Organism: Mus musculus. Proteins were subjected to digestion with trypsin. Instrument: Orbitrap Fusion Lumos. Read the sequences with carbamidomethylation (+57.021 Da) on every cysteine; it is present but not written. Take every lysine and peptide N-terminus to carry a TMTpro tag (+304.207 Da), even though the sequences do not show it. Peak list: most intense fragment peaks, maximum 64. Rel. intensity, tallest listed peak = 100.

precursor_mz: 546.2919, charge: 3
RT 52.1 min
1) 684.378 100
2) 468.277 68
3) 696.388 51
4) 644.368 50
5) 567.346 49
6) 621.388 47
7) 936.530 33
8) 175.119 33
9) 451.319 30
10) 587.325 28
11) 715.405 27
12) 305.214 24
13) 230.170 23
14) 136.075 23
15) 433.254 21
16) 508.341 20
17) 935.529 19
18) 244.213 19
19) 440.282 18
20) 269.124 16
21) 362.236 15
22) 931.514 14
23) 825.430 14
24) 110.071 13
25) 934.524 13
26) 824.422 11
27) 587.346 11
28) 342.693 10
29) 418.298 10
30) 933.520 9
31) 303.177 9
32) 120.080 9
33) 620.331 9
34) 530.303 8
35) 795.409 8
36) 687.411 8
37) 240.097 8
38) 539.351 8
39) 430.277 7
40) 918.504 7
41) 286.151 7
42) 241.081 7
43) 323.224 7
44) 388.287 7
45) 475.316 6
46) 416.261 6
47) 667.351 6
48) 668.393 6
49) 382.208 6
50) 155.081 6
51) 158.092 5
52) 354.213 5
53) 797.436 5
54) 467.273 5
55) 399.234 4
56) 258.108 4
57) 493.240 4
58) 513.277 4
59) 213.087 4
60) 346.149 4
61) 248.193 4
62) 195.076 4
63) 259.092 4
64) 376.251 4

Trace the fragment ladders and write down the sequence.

The precursor sits at m/z 546.2919 with charge 3+, so the neutral mass is 1635.854 Da.

Start at 19.018 (water plus a proton) and follow the y series from the C-terminus:
y1 175.119: +156.101 = R
y2 303.177: +128.058 = Q
y3 416.261: +113.084 = L/I
y4 530.303: +114.042 = N
y5 587.325: +57.022 = G
y6 684.378: +97.053 = P
Delta (MH+ - last y): 952.48 = residues left unassigned

The b ions, taken from the N-terminus, build up from a proton (1.007):
b1 468.277: +467.270 = Y with the terminal +304.21
b2 567.346: +99.069 = V
b3 696.388: +129.042 = E
b4 825.430: +129.042 = E

Given the precursor mass, the b ion at 825.430 and the y ion at 684.378 break bonds that are 128.06 apart: Q

With a calculated mass of 1635.854 Da, YVEEQPGNLQR is the matched peptide. The mass differences alone cannot distinguish L from I.

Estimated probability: 0.99
Peak annotations:
  136.075 imm. Y
  155.081 int PG
  158.092 y1-NH3+
  175.119 y1+
  240.097 int EQ-H2O
  241.081 int EE-H2O
  258.108 int EQ
  259.092 int EE
  269.124 int PGN
  286.151 y2-NH3+
  303.177 y2+
  305.214 cleaved tag
  342.693 y6++
  382.208 int PGNL
  399.234 y3-NH3+
  416.261 y3+
  440.282 a1+
  468.277 b1+
  513.277 y4-NH3+
  530.303 y4+
  539.351 a2+
  567.346 b2+
  587.325 y5+
  667.351 y6-NH3+
  668.393 a3+
  684.378 y6+
  696.388 b3+
  795.409 y7-NH3+
  797.436 a4+
  825.430 b4+